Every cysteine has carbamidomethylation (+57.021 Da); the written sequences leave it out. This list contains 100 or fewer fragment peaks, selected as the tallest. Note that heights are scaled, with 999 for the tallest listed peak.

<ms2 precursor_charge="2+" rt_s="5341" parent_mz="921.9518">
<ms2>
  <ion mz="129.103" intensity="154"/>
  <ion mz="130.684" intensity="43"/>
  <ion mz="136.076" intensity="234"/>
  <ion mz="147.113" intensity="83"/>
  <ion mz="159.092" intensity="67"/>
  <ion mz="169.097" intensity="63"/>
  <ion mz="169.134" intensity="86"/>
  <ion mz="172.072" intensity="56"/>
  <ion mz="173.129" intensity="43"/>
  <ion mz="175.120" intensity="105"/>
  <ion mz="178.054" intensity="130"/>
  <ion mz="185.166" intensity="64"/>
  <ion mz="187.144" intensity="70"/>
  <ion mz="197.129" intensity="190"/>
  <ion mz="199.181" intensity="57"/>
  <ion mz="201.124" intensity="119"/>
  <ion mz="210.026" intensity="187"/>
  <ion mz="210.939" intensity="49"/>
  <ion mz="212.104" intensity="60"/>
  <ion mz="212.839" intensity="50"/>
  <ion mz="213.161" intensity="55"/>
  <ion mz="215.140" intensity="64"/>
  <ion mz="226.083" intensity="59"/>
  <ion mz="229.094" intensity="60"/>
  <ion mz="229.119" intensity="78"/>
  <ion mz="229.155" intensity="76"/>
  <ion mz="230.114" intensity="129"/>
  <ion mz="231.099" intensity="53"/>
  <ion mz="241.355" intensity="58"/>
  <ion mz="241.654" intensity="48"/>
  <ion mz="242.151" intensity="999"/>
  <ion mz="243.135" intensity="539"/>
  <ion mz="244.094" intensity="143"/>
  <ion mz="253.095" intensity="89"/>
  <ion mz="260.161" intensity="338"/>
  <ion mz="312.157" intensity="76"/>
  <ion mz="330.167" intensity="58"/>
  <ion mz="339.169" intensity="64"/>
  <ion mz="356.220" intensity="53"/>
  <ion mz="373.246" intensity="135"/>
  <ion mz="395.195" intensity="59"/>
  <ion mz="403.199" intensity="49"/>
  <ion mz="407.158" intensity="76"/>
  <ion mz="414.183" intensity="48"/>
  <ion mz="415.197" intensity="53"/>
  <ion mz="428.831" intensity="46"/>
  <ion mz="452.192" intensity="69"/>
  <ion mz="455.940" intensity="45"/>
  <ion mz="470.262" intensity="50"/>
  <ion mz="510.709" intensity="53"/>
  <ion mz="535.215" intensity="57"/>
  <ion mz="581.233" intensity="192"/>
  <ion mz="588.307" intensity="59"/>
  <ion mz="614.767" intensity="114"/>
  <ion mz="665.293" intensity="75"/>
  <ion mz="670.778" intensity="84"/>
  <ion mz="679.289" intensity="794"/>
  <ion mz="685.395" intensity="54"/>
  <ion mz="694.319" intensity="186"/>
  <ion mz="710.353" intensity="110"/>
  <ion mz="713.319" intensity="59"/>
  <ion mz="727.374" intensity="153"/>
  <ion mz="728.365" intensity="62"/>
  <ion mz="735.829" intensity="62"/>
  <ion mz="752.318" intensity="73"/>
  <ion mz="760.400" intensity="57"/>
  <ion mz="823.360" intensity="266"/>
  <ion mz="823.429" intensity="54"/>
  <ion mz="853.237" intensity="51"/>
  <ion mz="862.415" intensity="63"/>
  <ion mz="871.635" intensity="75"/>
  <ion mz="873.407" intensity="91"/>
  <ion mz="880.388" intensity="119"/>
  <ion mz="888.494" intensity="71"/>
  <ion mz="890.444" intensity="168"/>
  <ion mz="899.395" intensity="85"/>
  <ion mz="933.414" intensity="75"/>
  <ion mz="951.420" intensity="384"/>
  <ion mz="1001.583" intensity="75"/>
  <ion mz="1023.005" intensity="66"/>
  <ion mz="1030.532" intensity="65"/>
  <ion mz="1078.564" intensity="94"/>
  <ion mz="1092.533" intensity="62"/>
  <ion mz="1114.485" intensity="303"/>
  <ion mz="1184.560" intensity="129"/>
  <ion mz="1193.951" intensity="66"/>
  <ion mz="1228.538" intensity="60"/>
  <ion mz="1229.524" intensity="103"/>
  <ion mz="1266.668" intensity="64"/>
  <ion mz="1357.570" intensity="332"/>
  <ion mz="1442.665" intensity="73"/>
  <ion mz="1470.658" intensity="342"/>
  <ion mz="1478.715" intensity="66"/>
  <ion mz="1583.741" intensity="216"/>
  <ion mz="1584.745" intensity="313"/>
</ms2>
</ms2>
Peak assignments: 260.161 (y2 +QL) | 373.246 (y3 +L) | 253.095 (b2 +DH) | 452.192 (b4 +QA) | 581.233 (b5 +E) | 694.319 (b6 +L) | 823.360 (b7 +E) | 880.388 (b8 +G) | 951.420 (b9 +A) | 1114.485 (b10 +Y) | 1228.538 (b11 +N) | 614.767 (b11 2+) | 1357.570 (b12 +E) | 679.289 (b12 2+) | 1470.658 (b13 +L) | 735.829 (b13 2+) | 1583.741 (b14 +L) | 242.151 (y2-H2O) | 243.135 (y2-NH3) | 356.220 (y3-NH3) | 933.414 (b9-H2O) | 670.778 (b12-NH3 2+) | 1442.665 (a13) | 226.083 (int. NE-H2O) | 244.094 (int. NE) | 407.158 (int. YNE) | 470.262 (int. NELL) | 136.076 (immonium Y) | 1584.745 (b14 isotope)
Leading candidate: DHQAELEGAYNELLQL (confident)
Elemental formula: C80H123N21O29
Mass error: +5.1 ppm
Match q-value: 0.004
Peptide ends: one end was not made by the enzyme

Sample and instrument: Peptides were generated by digestion with trypsin. Acquisition: HCD on Q Exactive.